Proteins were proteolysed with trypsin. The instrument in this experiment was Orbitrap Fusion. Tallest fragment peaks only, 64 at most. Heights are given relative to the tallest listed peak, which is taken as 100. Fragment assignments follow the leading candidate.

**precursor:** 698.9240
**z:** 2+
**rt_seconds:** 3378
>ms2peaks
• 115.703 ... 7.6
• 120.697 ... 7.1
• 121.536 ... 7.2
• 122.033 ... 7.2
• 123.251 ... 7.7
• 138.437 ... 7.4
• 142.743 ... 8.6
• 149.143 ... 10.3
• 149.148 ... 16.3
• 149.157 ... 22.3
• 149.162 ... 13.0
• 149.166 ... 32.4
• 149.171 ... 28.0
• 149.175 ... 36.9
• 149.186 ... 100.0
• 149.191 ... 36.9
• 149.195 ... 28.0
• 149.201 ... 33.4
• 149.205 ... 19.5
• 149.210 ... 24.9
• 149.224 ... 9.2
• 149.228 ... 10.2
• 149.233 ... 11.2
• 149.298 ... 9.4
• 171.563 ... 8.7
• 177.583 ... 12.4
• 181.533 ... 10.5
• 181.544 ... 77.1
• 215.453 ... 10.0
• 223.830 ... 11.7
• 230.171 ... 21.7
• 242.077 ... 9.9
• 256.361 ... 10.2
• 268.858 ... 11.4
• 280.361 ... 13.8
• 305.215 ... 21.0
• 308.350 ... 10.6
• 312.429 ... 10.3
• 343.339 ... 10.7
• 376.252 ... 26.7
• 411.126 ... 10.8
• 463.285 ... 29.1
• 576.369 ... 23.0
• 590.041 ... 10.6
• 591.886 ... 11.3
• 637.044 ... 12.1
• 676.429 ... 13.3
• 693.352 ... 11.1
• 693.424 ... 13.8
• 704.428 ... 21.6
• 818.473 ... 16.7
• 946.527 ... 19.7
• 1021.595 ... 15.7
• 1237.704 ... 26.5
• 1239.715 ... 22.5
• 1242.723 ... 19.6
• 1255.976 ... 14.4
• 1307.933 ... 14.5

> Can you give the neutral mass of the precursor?
By the relation M = (m/z − 1.00728) × 2, M is 1395.833 Da.

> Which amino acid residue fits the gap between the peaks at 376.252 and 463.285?
Measured gap 87.033 versus residue mass 87.032: a match to serine (S).

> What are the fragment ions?
ion	m/z
y3 +NQK(tmtpro)	693.424
y6 +SLQ	1021.595
b1 +(tmtpro)-A	376.252
b2 +S	463.285
b3 +L	576.369
b4 +Q	704.428
b5 +N	818.473
b6 +Q	946.527
a4	676.429
cleaved tag	305.215

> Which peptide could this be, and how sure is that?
{"(tmtpro)-ASLQNQK(tmtpro)": 0.99}

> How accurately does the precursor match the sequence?
The expected m/z is 698.9238, making the error +0.2 ppm.

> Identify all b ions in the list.
b1, b2, b3, b4, b5 and b6.

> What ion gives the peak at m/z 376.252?
m/z 376.252 = b1; the first residue (A), charge 1+.

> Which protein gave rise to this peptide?
VPS9 domain-containing protein 1 (Vps9d1, Q8C190), residues 152 to 158.